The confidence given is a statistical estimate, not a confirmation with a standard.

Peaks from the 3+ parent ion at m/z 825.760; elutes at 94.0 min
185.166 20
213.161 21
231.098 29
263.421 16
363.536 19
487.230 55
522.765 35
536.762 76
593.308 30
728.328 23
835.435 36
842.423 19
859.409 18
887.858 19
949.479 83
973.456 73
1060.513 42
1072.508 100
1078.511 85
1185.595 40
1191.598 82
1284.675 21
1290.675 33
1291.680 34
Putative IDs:
1. TEIKEEENVLVLENGNFDAALK	90%
Mods: none | Chemical formula: C108H175N27O39 | Theoretical neutral mass: 2474.2540 Da | Bond coverage: 9 of 21 | Organism: Ramazzottius varieornatus | Precursor neutral mass: 2474.258 Da | Peptide ends: one end was not made by the enzyme | Order not shown by the fragments: T1-E2, I3-E7, G15-K22
Annotation: 835.435 (y8) | 949.479 (y9) | 1078.511 (y10) | 1191.598 (y11) | 1290.675 (y12) | 231.098 (b2) | 859.409 (b7) | 973.456 (b8) | 487.230 (b8^2) | 1072.508 (b9) | 536.762 (b9^2) | 1185.595 (b10) | 593.308 (b10^2) | 1284.675 (b11) | 1060.513 (y10-H2O) | 185.166 (internal-VL-CO) | 213.161 (internal-VL) | 1291.680 (y12 iso1)

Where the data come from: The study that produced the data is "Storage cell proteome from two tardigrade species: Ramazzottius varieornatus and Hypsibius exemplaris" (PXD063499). Species in the dataset: Ramazzottius varieornatus and Hypsibius exemplaris. Conditions of this sample: material: storage cells; treatment: starved 48 h. Digestion was done with trypsin. The instrument in this experiment was Orbitrap Exploris 480; ions were fragmented by HCD.